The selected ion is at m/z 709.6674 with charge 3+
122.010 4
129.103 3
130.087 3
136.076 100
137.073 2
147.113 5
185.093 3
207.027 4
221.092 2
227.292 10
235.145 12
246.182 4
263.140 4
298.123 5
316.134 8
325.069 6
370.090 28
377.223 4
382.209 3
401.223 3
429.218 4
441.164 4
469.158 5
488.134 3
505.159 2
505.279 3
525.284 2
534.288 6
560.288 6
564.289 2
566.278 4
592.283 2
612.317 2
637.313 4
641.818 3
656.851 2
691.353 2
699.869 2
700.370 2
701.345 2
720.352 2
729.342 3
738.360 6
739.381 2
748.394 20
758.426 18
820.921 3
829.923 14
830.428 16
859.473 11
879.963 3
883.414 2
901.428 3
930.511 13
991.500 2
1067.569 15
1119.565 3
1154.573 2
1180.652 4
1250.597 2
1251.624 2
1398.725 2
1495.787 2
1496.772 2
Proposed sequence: C(+45.99)GYVYPSMIHATPGVQMVK
Certainty: 99%
Elemental formula: C94H147N23O25S4
Matched intensity: 82%
Measured neutral mass: 2125.980 Da
Order not shown by the fragments: C1-G2, S7-M8, P13-V15
Matched peaks:
- 122.010: a1
- 129.103: y1-H2O
- 130.087: y1-NH3
- 136.076: immonium Y
- 147.113: y1
- 185.093: int. PS
- 207.027: b2
- 221.092: int. GY
- 235.145: int. YV-CO
- 246.182: y2
- 263.140: int. YV
- 298.123: int. PSM-H2O
- 316.134: int. PSM
- 370.090: b3
- 377.223: y3
- 382.209: int. PGVQ
- 429.218: int. PSMI
- 441.164: a4
- 469.158: b4
- 505.279: y4
- 525.284: y10-H2O 2+
- 534.288: y10 2+
- 566.278: int. PSMIH
- 612.317: int. PGVQMV
- 637.313: int. PSMIHA
- 691.353: y13-NH3 2+
- 699.869: y13 2+
- 700.370: y13 2+ isotope
- 739.381: y14-H2O 2+
- 748.394: y14 2+
- 758.426: y7
- 820.921: y15-H2O 2+
- 829.923: y15 2+
- 830.428: y15 2+ isotope
- 859.473: y8
- 930.511: y9
- 1067.569: y10
- 1180.652: y11
- 1398.725: y13
- 1495.787: y14

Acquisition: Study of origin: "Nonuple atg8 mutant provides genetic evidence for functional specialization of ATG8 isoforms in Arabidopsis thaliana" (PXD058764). The material is from Arabidopsis thaliana. The sample: strain: Col-0; material: seedlings, 7-day-old; extract: streptavidin pull-down of biotinylated proteins, on-bead trypsin digest. The protease here was trypsin. Acquisition: HCD on Orbitrap Exploris 480.